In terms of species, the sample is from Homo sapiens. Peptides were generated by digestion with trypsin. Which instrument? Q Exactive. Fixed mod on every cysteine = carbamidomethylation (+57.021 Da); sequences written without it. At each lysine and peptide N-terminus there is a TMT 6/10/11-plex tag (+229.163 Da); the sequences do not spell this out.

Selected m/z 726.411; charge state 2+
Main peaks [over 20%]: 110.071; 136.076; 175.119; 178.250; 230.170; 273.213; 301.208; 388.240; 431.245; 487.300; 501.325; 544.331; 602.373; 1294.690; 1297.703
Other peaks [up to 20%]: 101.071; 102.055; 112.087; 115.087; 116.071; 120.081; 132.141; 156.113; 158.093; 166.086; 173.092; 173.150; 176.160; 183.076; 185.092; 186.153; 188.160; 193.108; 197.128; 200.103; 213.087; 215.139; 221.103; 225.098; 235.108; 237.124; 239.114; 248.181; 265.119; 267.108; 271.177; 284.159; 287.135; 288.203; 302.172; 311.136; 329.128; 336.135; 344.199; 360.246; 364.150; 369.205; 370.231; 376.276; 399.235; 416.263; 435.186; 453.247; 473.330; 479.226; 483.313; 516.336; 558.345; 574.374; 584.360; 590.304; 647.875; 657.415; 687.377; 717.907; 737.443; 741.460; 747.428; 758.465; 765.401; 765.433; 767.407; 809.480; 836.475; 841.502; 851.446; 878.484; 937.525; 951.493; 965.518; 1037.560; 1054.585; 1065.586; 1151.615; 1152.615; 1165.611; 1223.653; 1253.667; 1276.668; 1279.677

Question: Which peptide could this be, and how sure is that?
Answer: ASLTYAEAQLR (fairly confident, 90%)

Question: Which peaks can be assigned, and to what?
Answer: 175.12 y1+; 288.20 y2+; 416.26 y3+; 487.30 y4+; 687.38 y6+; 951.49 y8+; 1151.62 y10+; 301.21 b1+; 388.24 b2+; 501.33 b3+; 602.37 b4+; 765.43 b5+; 836.48 b6+; 965.52 b7+; 158.09 y1-NH3+; 271.18 y2-NH3+; 399.24 y3-NH3+; 370.23 b2-H2O+; 483.31 b3-H2O+; 584.36 b4-H2O+; 747.43 b5-H2O+; 273.21 a1+; 360.25 a2+; 473.33 a3+; 574.37 a4+; 737.44 a5+; 937.53 a7+; 284.16 internal SLT-H2O; 302.17 internal SLT; 364.15 internal YAE; 435.19 internal YAEA; 101.07 imm Q; 102.06 imm E; 112.09 imm R-NH3; 136.08 imm Y; 230.17 tag ion

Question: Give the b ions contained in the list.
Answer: b1, b2, b3, b4, b5, b6 and b7.

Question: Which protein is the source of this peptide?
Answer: Exosome complex exonuclease RRP44 (DIS3, Q9Y2L1), residues 586 to 596.

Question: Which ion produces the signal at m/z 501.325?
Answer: The annotation at m/z 501.325 is b3+, which stands for the first 3 residues (ASL), charge 1+.

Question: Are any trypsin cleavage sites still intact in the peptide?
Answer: No.